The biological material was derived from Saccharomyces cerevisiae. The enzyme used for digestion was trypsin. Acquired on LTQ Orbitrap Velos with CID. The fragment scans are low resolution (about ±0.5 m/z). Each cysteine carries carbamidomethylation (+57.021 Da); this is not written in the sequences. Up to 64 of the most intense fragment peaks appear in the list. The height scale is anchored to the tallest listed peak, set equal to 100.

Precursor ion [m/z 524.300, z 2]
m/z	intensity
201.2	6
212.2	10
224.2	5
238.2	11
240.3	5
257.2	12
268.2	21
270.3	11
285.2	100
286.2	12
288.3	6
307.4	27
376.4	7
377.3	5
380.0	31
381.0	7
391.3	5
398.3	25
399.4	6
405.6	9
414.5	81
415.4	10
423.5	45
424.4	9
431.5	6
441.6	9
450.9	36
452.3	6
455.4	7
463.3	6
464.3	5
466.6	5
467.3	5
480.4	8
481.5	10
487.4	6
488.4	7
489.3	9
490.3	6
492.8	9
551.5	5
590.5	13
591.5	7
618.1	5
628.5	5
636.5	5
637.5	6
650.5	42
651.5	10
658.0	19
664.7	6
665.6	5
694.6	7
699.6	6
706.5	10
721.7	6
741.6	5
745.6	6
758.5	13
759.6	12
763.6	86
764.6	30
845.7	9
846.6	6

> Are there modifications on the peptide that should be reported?
Yes, record a heavy SILAC label on K9.

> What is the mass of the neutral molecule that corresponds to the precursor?
It is 1046.585 Da, since (m/z − 1.00728) × 2 gives that value.

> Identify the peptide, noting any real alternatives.
FHLTIEGPK(+6) [99%]

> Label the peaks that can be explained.
257.2 is a2; 268.2 is b2-NH3; 285.2 is b2; 307.4 is y3; 398.3 is b3; 399.4 is b3 isotope; 450.9 is y8++; 650.5 is y6; 651.5 is y6 isotope; 741.6 is b6; 745.6 is y7-H2O; 763.6 is y7; 764.6 is y7 isotope